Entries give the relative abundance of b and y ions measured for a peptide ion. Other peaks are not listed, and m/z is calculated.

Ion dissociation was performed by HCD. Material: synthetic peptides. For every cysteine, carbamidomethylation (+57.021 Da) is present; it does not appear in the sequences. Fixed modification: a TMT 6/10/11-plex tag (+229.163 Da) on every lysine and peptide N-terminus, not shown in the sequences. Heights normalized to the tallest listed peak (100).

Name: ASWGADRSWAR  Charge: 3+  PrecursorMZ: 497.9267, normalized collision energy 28
175.119:44 "y1"
246.156:6 "y2"
301.207:5 "b1"
338.188:100 "y5^2"
388.239:7 "b2"
431.220:2 "y7^2"
432.235:7 "y3"
459.731:2 "y8^2"
487.256:20 "b7^2"
519.267:19 "y4"
530.772:9 "b8^2"
552.770:2 "y9^2"
574.319:6 "b3"
596.286:6 "y10^2"
623.812:17 "b9^2"
631.340:17 "b4"
659.331:41 "b10^2"
702.377:4 "b5"
817.404:16 "b6"

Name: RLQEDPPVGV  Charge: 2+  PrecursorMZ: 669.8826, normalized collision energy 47
118.086:5 "y1"
175.108:6 "y2"
274.176:4 "y3"
371.229:13 "y4"
386.271:14 "b1"
436.245:100 "b5^2"
468.282:15 "y5"
484.772:27 "b6^2"
499.355:15 "b2"
533.298:2 "b7^2"
627.414:5 "b3"
756.457:12 "b4"
871.484:27 "b5"
968.536:2 "b6"

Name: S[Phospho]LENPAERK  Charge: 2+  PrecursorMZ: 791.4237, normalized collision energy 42
376.276:100 "y1"
397.169:8 "b1"
415.258:26 "y5^2"
472.280:41 "y6^2"
532.377:48 "y2"
593.343:14 "y8^2"
661.419:7 "y3"
829.509:52 "y5"
943.552:47 "y6"
1072.595:8 "y7"
1185.679:7 "y8"

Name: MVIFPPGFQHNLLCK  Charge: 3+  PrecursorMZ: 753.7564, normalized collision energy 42
361.211:42 "b1"
376.276:28 "y1"
460.279:74 "b2"
507.292:3 "y6^2"
536.306:49 "y2"
573.363:100 "b3"
649.390:33 "y3"
720.432:88 "b4"
721.892:3 "y10^2"
749.397:4 "b11^2"
762.474:20 "y4"
770.419:7 "y11^2"
817.484:3 "b5"
876.517:19 "y5"
971.559:7 "b7"
1013.576:7 "y6"
1118.627:3 "b8"
1246.686:3 "b9"
1442.778:1 "y10"

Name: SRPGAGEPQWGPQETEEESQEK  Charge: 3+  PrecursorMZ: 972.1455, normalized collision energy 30
317.202:7 "b1"
376.276:73 "y1"
378.222:3 "b6^2"
442.743:77 "b7^2"
473.303:28 "b2"
491.269:12 "b8^2"
505.318:52 "y2"
555.299:67 "b9^2"
633.377:39 "y3"
648.338:71 "b10^2"
676.849:98 "b11^2"
698.415:5 "b5"
720.409:100 "y4"
725.375:13 "b12^2"
755.436:7 "b6"
781.873:54 "y11^2"
789.405:51 "b13^2"
810.384:27 "y12^2"
849.452:65 "y5"
853.926:88 "b14^2"
884.479:75 "b7"
903.423:27 "y13^2"
904.450:43 "b15^2"
968.971:47 "b16^2"
978.494:86 "y6"
1015.979:38 "y15^2"
1033.492:43 "b17^2"
1098.014:51 "b18^2"
1107.537:56 "y7"
1109.590:67 "b9"
1141.530:18 "b19^2"
1205.559:14 "b20^2"
1208.584:80 "y8"
1221.567:15 "y20^2"
1270.080:19 "b21^2"
1295.669:42 "b10"
1337.627:36 "y9"
1352.691:52 "b11"
1465.686:8 "y10"
1562.738:24 "y11"
1577.802:5 "b13"
1619.760:28 "y12"

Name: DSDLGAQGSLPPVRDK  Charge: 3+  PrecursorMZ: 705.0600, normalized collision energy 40
324.206:2 "y3^2"
345.197:33 "b1"
376.276:57 "y1"
422.266:1 "y5^2"
432.229:9 "b2"
470.793:44 "y6^2"
491.303:16 "y2"
527.335:5 "y7^2"
547.256:100 "b3"
570.851:2 "y8^2"
599.361:6 "y9^2"
647.404:2 "y3"
660.340:29 "b4"
663.391:9 "y10^2"
698.909:6 "y11^2"
717.362:69 "b5"
727.420:16 "y12^2"
783.962:25 "y13^2"
788.399:46 "b6"
811.939:3 "b14^2"
841.475:6 "y14^2"
843.525:15 "y5"
869.452:12 "b15^2"
884.991:12 "y15^2"
916.457:16 "b7"
940.578:67 "y6"
973.479:19 "b8"
1053.662:6 "y7"
1060.511:36 "b9"
1140.694:8 "y8"
1173.595:13 "b10"
1197.715:22 "y9"
1325.774:8 "y10"
1396.811:5 "y11"
1453.832:8 "y12"

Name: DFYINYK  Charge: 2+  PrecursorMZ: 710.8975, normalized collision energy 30
345.197:100 "b1"
376.276:61 "y1"
492.266:53 "b2"
539.339:37 "y2"
653.382:86 "y3"
655.329:79 "b3"
766.466:52 "y4"
768.413:55 "b4"
882.456:35 "b5"
929.529:36 "y5"
1045.519:17 "b6"
1076.598:43 "y6"

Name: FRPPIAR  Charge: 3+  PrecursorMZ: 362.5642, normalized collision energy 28
175.119:32 "y1"
228.650:9 "y4^2"
246.156:34 "y2"
267.173:97 "b2^2"
277.176:54 "y5^2"
315.700:5 "b3^2"
355.227:6 "y6^2"
359.240:28 "y3"
364.226:4 "b4^2"
377.239:19 "b1"
420.768:21 "b5^2"
456.293:100 "y4"
533.340:7 "b2"
553.346:62 "y5"

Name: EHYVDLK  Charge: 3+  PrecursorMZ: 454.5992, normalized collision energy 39
248.639:14 "b2^2"
330.171:6 "b3^2"
359.213:38 "b1"
376.276:31 "y1"
437.219:6 "b5^2"
489.360:34 "y2"
496.272:100 "b2"
604.387:38 "y3"
659.335:11 "b3"
703.455:11 "y4"
866.518:1 "y5"
873.430:3 "b5"

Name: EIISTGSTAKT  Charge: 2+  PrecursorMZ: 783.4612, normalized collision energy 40
359.213:100 "b1"
472.297:49 "b2"
477.323:12 "y2"
548.361:8 "y3"
585.381:19 "b3"
649.408:4 "y4"
672.413:9 "b4"
723.932:3 "b10^2"
736.440:3 "y5"
773.461:3 "b5"
793.462:7 "y6"
830.482:3 "b6"
894.509:5 "y7"
917.514:3 "b7"
981.541:9 "y8"
1018.562:2 "b8"
1089.599:2 "b9"
1094.625:4 "y9"
1207.710:2 "y10"

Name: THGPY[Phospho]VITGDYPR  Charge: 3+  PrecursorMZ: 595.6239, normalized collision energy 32
175.119:18 "y1"
234.642:3 "b2^2"
263.153:7 "b3^2"
272.172:8 "y2"
311.679:3 "b4^2"
331.218:5 "b1"
433.194:100 "b5^2"
435.235:37 "y3"
468.277:23 "b2"
482.728:100 "b6^2"
525.298:29 "b3"
539.270:21 "b7^2"
550.262:4 "y4"
607.283:42 "y5"
630.787:23 "y10^2"
659.297:10 "y11^2"
675.818:12 "b10^2"
708.331:70 "y6"
821.415:34 "y7"
920.484:11 "y8"
964.449:6 "b6"
1163.513:4 "y9"

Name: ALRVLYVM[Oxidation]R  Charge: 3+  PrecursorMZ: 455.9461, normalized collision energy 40
175.119:100 "y1"
285.700:71 "b3^2"
301.207:55 "b1"
322.154:1 "y2"
335.234:13 "b4^2"
391.776:44 "b5^2"
414.291:47 "b2"
421.223:5 "y3"
473.308:73 "b6^2"
522.842:26 "b7^2"
570.393:3 "b3"
584.286:5 "y4"
669.461:3 "b4"
697.370:3 "y5"
782.545:9 "b5"
945.608:13 "b6"
1044.677:3 "b7"

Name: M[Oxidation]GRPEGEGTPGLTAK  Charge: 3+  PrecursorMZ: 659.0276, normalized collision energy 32
274.684:2 "y3^2"
295.668:10 "b3^2"
331.226:2 "y4^2"
376.276:40 "y1"
377.206:9 "b1"
408.263:100 "y6^2"
408.715:24 "b5^2"
434.227:1 "b2"
437.226:2 "b6^2"
447.313:55 "y2"
458.787:5 "y7^2"
501.747:23 "b7^2"
530.258:8 "b8^2"
548.361:91 "y3"
580.782:40 "b9^2"
590.328:4 "b3"
657.819:21 "b11^2"
661.445:18 "y4"
693.377:4 "y12^2"
714.361:27 "b12^2"
718.466:34 "y5"
764.885:13 "b13^2"
771.428:4 "y13^2"
799.939:41 "y14^2"
815.519:95 "y6"
873.445:10 "b6"
916.567:4 "y7"
973.588:15 "y8"
1002.488:3 "b7"
1059.509:2 "b8"
1159.652:11 "y10"
1160.557:17 "b9"
1427.715:1 "b12"

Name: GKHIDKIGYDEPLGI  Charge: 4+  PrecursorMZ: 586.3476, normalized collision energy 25
132.102:10 "y1"
189.123:34 "y2"
399.260:10 "y4"
493.992:2 "b7^3"
505.313:2 "b5^2"
512.999:1 "b8^3"
567.354:5 "b9^3"
605.696:15 "b10^3"
648.710:59 "b11^3"
681.061:13 "b12^3"
718.756:100 "b13^3"
737.763:48 "b14^3"